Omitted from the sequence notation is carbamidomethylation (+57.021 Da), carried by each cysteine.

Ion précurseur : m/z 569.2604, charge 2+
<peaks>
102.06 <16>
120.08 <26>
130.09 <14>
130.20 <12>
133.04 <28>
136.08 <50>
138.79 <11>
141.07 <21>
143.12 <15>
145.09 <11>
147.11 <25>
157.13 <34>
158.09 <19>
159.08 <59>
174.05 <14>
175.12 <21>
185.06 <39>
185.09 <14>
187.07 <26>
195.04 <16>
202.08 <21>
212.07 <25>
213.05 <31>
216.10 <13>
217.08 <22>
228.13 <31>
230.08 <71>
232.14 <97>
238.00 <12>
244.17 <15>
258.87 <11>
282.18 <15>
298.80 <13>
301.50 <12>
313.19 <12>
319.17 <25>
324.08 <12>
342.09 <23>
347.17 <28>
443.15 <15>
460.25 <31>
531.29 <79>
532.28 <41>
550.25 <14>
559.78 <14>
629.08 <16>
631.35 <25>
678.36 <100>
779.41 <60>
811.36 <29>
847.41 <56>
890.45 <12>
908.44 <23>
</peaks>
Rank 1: DNETFALDGR
Estimated confidence: near certain
Mods: none; Calculated mass: 1136.5098 Da; Precursor error: -3.1 ppm; Share of listed intensity explained: 47%; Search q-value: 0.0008; Measured neutral mass: 1136.506 Da; Residues whose order the peaks leave open: D1-N2
What each peak is: 175.12 [y1], 232.14 [y2], 347.17 [y3], 460.25 [y4], 531.29 [y5], 678.36 [y6], 779.41 [y7], 908.44 [y8], 230.08 [b2], 158.09 [y1-NH3], 212.07 [b2-H2O], 213.05 [b2-NH3], 342.09 [b3-NH3], 443.15 [b4-NH3], 202.08 [a2], 102.06 [immonium E], 120.08 [immonium F]

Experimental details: Enzyme used for proteolysis: trypsin. The fragmentation method was HCD, and the measurements were made on Q Exactive HF.